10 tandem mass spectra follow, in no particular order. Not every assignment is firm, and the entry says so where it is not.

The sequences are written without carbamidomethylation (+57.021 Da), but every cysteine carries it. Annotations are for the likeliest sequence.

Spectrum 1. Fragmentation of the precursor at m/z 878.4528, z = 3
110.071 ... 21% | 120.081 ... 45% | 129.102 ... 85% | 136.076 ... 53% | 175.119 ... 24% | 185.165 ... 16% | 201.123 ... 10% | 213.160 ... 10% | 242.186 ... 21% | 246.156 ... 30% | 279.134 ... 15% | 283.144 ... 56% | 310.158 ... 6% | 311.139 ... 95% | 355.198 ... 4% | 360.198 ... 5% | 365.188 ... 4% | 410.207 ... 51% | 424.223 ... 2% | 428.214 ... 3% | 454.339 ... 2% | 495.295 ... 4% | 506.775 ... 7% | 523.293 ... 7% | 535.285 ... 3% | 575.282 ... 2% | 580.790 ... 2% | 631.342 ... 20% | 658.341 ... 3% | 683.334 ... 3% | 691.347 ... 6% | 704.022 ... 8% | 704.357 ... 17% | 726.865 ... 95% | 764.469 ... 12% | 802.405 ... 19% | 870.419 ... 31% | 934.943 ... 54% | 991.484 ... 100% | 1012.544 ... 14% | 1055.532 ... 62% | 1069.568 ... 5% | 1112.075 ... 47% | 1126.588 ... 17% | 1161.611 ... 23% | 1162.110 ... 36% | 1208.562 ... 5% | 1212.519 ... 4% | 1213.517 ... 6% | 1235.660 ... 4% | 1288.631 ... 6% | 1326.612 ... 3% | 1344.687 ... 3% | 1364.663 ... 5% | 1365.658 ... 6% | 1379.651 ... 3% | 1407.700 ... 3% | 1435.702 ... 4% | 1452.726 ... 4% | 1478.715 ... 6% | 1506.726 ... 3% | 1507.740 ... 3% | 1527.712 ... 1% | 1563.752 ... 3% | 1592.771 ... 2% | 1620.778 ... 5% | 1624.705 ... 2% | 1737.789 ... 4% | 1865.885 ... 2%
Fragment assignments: 120.081 (imm(F)); 136.076 (imm(Y)); 175.119 (y1); 185.165 (int. VL-CO); 213.160 (int. VL); 242.186 (int. LK); 246.156 (y2); 283.144 (a2); 311.139 (b2); 360.198 (y3); 410.207 (b3); 454.339 (int. VLKL); 495.295 (a4); 523.293 (b4); 691.347 (y11(2+)); 726.865 (y12(2+)); 764.469 (b6); 870.419 (y15(2+)); 934.943 (y16(2+)); 991.484 (y17(2+)); 1055.532 (y18(2+)); 1112.075 (y19(2+)); 1161.611 (y20(2+)); 1162.110 (y20(2+) 13C); 1364.663 (y11-NH3); 1365.658 (y11-NH3 13C); 1435.702 (y12-NH3); 1452.726 (y12); 1620.778 (y14-H2O)
Rank 1: YFVLKLETADAPARLEYYENAR with an M+1 precursor
Reliability: 99%

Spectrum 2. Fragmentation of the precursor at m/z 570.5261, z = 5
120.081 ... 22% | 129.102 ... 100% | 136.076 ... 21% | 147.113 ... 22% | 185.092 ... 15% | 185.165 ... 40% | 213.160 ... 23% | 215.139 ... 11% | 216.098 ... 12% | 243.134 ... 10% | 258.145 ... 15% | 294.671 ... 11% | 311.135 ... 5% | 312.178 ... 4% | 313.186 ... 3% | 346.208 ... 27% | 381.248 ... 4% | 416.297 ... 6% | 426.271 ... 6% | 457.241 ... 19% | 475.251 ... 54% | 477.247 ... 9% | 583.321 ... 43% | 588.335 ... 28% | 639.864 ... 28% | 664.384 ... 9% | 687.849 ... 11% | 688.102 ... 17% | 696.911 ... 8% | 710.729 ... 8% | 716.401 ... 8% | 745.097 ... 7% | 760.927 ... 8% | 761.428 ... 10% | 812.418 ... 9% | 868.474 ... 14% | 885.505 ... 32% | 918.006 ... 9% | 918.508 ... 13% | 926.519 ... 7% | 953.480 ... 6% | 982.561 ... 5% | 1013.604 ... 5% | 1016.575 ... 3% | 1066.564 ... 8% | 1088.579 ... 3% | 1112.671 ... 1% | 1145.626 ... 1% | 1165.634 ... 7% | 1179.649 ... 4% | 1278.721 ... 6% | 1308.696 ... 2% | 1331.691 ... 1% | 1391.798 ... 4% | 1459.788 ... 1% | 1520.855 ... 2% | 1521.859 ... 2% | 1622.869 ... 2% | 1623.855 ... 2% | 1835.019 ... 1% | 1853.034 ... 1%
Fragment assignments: 129.102 (y1-H2O); 136.076 (imm(Y)); 147.113 (y1); 185.092 (int. PS); 185.165 (a2); 213.160 (b2); 215.139 (int. IE-CO); 216.098 (int. TN); 243.134 (int. IE); 258.145 (y2-NH3); 294.671 (y5(2+)); 313.186 (int. KPS); 346.208 (y3); 426.271 (int. KPSI); 457.241 (y4-H2O); 475.251 (y4); 583.321 (b9(2+)); 588.335 (y5); 639.864 (b10(2+)); 664.384 (y12(2+)); 716.401 (b18(3+)); 760.927 (b12(2+)); 761.428 (b12(2+) 13C); 868.474 (b14(2+)); 885.505 (y8); 918.006 (b15(2+)); 918.508 (b15(2+) 13C); 1013.604 (y9); 1112.671 (y10); 1165.634 (b9); 1278.721 (b10); 1391.798 (b11); 1520.855 (b12); 1521.859 (b12 13C); 1835.019 (b15)
Rank 1: LVYKYNRLDIIETNVKPSILEAQK with an M+1 precursor
Reliability: 99%

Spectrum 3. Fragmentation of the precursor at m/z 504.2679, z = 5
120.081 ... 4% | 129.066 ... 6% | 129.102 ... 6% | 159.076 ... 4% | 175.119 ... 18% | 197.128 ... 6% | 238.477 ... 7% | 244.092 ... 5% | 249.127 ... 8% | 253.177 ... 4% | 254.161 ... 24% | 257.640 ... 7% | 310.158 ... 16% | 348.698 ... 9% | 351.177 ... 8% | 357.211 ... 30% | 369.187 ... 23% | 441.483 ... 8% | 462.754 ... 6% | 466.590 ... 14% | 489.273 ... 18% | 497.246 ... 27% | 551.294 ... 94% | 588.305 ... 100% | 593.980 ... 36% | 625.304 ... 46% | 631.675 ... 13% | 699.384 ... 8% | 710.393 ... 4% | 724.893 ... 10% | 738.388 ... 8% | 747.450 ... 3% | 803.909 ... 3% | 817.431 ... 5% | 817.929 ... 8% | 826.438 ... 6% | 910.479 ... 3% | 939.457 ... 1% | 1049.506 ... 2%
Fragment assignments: 175.119 (y1); 238.477 (y5(3+)); 244.092 (int. DQ); 249.127 (b4(2+)); 254.161 (b2); 348.698 (y5-NH3(2+)); 351.177 (b3-H2O); 357.211 (y5(2+)); 369.187 (b3); 462.754 (y7-NH3(2+)); 489.273 (y10(3+)); 497.246 (b4); 551.294 (y12(3+)); 593.980 (y13(3+)); 625.304 (b5); 631.675 (y14(3+)); 710.393 (a6); 724.893 (y10-NH3(2+)); 738.388 (b6); 817.431 (y12-H2O(2+)); 817.929 (y12-NH3(2+)); 826.438 (y12(2+))
Rank 1: RPDQQLQGEGK(+226.08)IIDRRPER
Reliability: 85%

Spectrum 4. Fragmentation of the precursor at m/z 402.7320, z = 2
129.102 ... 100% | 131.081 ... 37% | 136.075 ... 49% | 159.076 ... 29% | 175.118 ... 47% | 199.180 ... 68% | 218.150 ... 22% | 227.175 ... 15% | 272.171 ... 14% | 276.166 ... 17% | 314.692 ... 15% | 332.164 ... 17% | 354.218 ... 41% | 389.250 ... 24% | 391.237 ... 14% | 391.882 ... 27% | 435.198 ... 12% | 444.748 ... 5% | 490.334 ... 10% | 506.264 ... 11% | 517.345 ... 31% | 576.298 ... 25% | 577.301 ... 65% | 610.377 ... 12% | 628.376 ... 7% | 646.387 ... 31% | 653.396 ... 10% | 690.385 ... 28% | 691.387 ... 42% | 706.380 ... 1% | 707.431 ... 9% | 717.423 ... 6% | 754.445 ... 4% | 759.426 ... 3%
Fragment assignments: 131.081 (a2); 159.076 (b2); 175.118 (y1); 276.166 (y2); 314.692 (y5-H2O(2+)); 389.250 (y3); 517.345 (y4); 628.376 (y5-H2O); 646.387 (y5); 717.423 (y6)
Rank 1: SAEKLTR
Reliability: 99%

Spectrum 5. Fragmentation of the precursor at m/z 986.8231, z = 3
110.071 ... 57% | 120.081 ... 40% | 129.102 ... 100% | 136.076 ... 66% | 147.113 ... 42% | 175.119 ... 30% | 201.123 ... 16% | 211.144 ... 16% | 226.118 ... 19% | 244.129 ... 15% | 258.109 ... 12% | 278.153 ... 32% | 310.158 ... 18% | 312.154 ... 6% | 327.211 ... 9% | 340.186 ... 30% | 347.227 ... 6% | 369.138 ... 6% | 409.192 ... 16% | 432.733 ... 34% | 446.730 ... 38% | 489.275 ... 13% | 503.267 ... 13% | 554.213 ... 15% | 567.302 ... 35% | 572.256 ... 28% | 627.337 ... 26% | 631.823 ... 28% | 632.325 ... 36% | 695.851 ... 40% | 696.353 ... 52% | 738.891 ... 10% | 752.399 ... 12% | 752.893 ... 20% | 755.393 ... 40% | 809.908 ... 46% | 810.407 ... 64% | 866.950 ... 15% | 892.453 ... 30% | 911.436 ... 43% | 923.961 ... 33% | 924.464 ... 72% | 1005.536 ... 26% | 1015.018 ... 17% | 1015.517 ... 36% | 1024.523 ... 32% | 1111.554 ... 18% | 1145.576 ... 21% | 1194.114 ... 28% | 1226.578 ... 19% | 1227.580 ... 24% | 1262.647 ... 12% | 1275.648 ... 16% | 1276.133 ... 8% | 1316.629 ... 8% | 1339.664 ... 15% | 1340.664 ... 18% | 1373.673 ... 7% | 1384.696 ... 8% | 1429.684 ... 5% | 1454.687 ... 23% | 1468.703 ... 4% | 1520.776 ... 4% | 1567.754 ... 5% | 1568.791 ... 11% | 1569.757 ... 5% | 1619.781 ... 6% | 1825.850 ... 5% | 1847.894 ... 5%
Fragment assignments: 110.071 (imm(H)); 129.102 (y1-H2O); 136.076 (imm(Y)); 147.113 (y1); 201.123 (int. LS); 211.144 (int. PL); 258.109 (int. QE); 278.153 (y2); 327.211 (b3); 340.186 (int. PLE); 409.192 (y3); 446.730 (b7(2+)); 503.267 (b8(2+)); 567.302 (b9(2+)); 572.256 (y4); 627.337 (b5); 631.823 (b10(2+)); 632.325 (b10(2+) 13C); 696.353 (b11(2+)); 752.893 (b12(2+)); 755.393 (b6); 810.407 (b13(2+)); 866.950 (b14(2+)); 892.453 (b7); 911.436 (y7); 924.464 (b15(2+)); 1005.536 (b8); 1015.517 (b17-H2O(2+)); 1024.523 (b17(2+)); 1111.554 (y9); 1194.114 (b20(2+)); 1226.578 (y10); 1227.580 (y10 13C); 1262.647 (b10); 1275.648 (b21(2+)); 1316.629 (y21(2+)); 1339.664 (y11); 1340.664 (y11 13C); 1373.673 (b11-H2O); 1454.687 (y12); 1567.754 (y13); 1619.781 (b13); 1825.850 (y15); 1847.894 (b15)
Rank 1: IGRYHQHLQEQ(+0.98)LDLDLSPLEYMMK
Reliability: 50%
Alternative assignments: IGRYHQHLQEQLDLDLSPLEYMMK with an M+1 precursor (confidence 40%)

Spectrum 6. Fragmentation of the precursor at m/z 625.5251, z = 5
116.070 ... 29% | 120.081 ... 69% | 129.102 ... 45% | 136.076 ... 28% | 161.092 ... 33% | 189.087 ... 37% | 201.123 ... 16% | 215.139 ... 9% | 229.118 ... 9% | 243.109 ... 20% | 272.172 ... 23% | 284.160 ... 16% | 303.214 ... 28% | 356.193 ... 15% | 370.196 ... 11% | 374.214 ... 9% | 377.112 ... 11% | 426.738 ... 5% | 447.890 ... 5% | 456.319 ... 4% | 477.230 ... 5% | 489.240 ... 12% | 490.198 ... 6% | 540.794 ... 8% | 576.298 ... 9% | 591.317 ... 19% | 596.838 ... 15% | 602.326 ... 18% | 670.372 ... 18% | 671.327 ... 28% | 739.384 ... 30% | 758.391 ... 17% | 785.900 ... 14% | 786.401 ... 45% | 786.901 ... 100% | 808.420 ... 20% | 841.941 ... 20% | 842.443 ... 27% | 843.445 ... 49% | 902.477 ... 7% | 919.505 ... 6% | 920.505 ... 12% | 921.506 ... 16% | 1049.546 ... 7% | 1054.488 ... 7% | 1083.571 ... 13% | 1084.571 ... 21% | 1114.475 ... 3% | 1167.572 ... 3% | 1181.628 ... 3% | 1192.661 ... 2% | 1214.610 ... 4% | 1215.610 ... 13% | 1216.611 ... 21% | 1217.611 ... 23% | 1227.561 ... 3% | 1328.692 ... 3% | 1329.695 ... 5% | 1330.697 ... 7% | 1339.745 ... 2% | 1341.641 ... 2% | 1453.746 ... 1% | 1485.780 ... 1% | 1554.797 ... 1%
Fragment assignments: 120.081 (imm(F)); 370.196 (y6(2+)); 374.214 (y3); 377.112 (int. CTD); 426.738 (y7(2+)); 447.890 (y11(3+)); 456.319 (b4); 489.240 (y4); 490.198 (int. CTDI); 540.794 (y9(2+)); 591.317 (y10(2+)); 596.838 (b11(2+)); 602.326 (y5); 670.372 (b12(2+)); 671.327 (y11(2+)); 739.384 (y6); 841.941 (b15(2+)); 842.443 (b15(2+) 13C); 1181.628 (y10); 1192.661 (b11); 1339.745 (b12)
Rank 1: KTLLIVSHDQGFLDDVCTDIIHLDAQR with an M+1 precursor
Reliability: 90%

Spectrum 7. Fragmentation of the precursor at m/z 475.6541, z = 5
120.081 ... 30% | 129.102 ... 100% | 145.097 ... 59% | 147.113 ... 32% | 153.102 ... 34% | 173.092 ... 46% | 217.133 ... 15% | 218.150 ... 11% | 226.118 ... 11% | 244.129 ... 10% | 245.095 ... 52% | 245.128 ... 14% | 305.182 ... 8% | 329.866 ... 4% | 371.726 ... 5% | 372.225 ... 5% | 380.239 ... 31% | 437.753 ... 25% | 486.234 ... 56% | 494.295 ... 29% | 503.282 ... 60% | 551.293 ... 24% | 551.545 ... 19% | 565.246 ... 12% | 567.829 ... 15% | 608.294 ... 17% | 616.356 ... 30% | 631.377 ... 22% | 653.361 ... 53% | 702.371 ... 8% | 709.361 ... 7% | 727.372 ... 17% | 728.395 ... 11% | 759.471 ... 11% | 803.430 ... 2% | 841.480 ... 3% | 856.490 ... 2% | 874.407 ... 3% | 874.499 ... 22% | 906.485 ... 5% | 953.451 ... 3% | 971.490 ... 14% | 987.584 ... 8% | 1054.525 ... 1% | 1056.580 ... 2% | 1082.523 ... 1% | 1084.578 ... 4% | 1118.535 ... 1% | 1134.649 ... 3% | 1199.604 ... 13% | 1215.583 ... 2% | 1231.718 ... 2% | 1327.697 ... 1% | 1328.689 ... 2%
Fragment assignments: 120.081 (imm(F)); 129.102 (y1-H2O); 145.097 (a2); 147.113 (y1); 173.092 (b2); 217.133 (int. PF-CO); 218.150 (y2); 244.129 (int. DK); 245.095 (int. PM(+15.99)); 245.128 (int. PF); 305.182 (y3); 329.866 (y9(3+)); 371.726 (y7-NH3(2+)); 372.225 (int. DKK); 380.239 (y7(2+)); 437.753 (y8(2+)); 494.295 (y9(2+)); 503.282 (y5); 567.829 (y10(2+)); 616.356 (y11(2+)); 631.377 (y6); 653.361 (y18(3+)); 702.371 (y19(3+)); 759.471 (y7); 856.490 (y8-H2O); 874.499 (y8); 987.584 (y9); 1134.649 (y10)
Rank 1: ATPM(+15.99)PSRPSTTPFIDKKPTSAK
Reliability: 98%

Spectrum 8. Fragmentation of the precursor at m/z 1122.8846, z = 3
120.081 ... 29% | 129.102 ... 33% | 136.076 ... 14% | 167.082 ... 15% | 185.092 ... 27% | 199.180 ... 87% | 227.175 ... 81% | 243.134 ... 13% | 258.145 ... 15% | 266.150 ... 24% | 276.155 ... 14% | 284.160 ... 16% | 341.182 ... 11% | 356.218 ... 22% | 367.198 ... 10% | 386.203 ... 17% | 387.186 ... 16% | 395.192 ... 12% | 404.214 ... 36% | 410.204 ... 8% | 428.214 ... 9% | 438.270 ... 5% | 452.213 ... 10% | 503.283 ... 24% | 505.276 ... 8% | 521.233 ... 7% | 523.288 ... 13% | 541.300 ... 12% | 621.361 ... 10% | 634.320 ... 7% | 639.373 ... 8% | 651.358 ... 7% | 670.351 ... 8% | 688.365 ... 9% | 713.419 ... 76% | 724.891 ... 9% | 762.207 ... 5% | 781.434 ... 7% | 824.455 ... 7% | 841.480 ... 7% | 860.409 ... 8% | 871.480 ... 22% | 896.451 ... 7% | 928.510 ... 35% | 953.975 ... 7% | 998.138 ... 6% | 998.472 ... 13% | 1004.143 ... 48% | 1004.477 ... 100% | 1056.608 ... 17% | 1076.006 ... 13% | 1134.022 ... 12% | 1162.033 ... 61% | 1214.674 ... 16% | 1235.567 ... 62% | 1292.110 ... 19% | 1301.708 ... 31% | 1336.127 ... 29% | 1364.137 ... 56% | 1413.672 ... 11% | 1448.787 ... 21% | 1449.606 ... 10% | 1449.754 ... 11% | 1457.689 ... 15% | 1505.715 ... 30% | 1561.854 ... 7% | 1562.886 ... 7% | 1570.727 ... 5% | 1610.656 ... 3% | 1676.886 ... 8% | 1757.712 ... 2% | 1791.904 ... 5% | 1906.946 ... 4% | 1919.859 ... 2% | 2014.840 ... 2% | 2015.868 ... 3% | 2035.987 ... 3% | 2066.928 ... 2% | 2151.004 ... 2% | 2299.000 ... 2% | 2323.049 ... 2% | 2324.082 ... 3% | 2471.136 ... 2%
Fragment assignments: 120.081 (imm(F)); 129.102 (y1-H2O); 167.082 (int. PS-H2O); 185.092 (int. PS); 199.180 (a2); 227.175 (b2); 243.134 (int. LE); 258.145 (y2-H2O); 266.150 (int. PSV-H2O); 276.155 (y2); 284.160 (int. PSV); 341.182 (int. PSVG); 356.218 (b3); 386.203 (y3-H2O); 387.186 (y3-NH3); 404.214 (y3); 428.214 (int. PSVGS); 438.270 (int. QPLV); 503.283 (y4); 541.300 (int. PSVGSL); 621.361 (b6-H2O); 639.373 (b6); 651.358 (y12(2+)); 713.419 (y6); 724.891 (y13(2+)); 781.434 (y14(2+)); 824.455 (y7-NH3); 841.480 (y7); 928.510 (y8); 953.975 (y17(2+)); 1004.143 (y28(3+)); 1004.477 (y28(3+) 13C); 1056.608 (y9); 1076.006 (y19(2+)); 1162.033 (y21(2+)); 1214.674 (y11); 1235.567 (y22(2+)); 1292.110 (y23(2+)); 1301.708 (y12); 1364.137 (y25(2+)); 1413.672 (y26(2+)); 1448.787 (y13); 1505.715 (y28(2+)); 1561.854 (y14); 1676.886 (y15); 1791.904 (y16); 1906.946 (y17); 2035.987 (y18); 2151.004 (y19); 2323.049 (y21)
Rank 1: LLEPSVGSLFGDDEDDDLFSSAKSQPLVQEK with an M+1 precursor
Reliability: 99%

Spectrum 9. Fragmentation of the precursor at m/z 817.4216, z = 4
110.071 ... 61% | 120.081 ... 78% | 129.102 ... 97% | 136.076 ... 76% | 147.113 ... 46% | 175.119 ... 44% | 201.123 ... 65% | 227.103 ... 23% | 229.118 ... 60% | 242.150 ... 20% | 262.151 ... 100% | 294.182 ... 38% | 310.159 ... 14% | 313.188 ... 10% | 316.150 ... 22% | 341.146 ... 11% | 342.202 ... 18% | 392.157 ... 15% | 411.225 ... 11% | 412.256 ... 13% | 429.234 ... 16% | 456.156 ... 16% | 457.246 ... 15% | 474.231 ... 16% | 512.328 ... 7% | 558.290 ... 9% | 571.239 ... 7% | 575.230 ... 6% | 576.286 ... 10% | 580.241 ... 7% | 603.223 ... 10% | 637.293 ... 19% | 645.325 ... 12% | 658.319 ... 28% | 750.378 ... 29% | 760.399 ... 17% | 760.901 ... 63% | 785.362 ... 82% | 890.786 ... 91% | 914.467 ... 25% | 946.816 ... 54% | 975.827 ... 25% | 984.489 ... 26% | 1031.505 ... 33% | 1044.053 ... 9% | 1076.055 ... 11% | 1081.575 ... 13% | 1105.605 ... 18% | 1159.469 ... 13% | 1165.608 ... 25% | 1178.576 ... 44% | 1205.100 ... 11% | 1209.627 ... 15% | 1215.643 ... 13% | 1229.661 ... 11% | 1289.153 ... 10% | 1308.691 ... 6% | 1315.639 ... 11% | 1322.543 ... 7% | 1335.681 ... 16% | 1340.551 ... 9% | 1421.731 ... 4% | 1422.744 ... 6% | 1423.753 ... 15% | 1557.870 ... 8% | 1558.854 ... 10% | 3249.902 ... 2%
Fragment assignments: 110.071 (imm(H)); 136.076 (imm(Y)); 175.119 (y1); 201.123 (a2); 229.118 (b2); 262.151 (y2); 316.150 (int. DIS); 341.146 (int. PEN); 342.202 (b3); 411.225 (b4-H2O); 429.234 (b4); 474.231 (y4); 637.293 (y5); 750.378 (y6); 1105.605 (y9); 1557.870 (y13)
Rank 1: IDISPAPENPHYCLTPELLQVKLYPDSR with an M+1 precursor
Reliability: 85%

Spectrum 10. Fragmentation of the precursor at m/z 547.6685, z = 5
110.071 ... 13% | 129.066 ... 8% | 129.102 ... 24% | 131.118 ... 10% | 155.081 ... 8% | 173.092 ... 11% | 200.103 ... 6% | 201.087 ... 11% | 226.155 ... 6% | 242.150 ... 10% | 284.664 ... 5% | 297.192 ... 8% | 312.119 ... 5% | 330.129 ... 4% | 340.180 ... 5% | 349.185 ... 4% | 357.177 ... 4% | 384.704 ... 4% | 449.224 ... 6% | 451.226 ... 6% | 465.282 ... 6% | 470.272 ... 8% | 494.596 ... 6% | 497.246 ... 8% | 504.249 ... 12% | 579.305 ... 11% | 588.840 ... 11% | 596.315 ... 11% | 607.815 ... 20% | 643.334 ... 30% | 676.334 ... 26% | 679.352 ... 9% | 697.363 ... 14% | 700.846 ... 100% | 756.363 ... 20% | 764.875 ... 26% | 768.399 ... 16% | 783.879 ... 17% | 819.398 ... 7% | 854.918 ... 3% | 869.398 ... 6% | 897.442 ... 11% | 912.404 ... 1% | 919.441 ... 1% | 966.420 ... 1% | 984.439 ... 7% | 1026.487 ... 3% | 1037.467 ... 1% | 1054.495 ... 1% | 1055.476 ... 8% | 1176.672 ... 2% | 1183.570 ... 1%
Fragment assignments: 110.071 (imm(H)); 129.102 (y1-H2O); 200.103 (int. AAG); 297.192 (int. PAK); 312.119 (int. AEE-H2O); 330.129 (int. AEE); 340.180 (b7-H2O(2+)); 349.185 (b7(2+)); 384.704 (b8(2+)); 449.224 (b9(2+)); 497.246 (b5); 596.315 (b6); 679.352 (b7-H2O); 697.363 (b7); 768.399 (b8); 897.442 (b9); 966.420 (y9-NH3); 1026.487 (b10); 1037.467 (y10-NH3); 1054.495 (y10)
Rank 1: APRGDVTAEEAAGASPAKANGQEN(+0.98)GHVK with an M+1 precursor
Reliability: 75%
Alternative assignments: APRGDVTAEEAAGASPAKAN(+0.98)GQENGHVK with an M+1 precursor (confidence 5%)

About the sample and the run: Sample origin: Homo sapiens. The study asks how cells balance plasma membrane budding and late endosome fusion in extracellular vesicle release, following up a CRISPRa screen that identified MARCKSL1 as a regulator of CD63 surface display. These runs are gel bands from TurboID proximity biotinylation pull-downs used to find MARCKSL1 interaction partners in human cells. TurboID streptavidin pull-down gel bands; reduction, alkylation, in-gel trypsin digestion. Proteolysis: trypsin. Tandem mass spectra were obtained by HCD.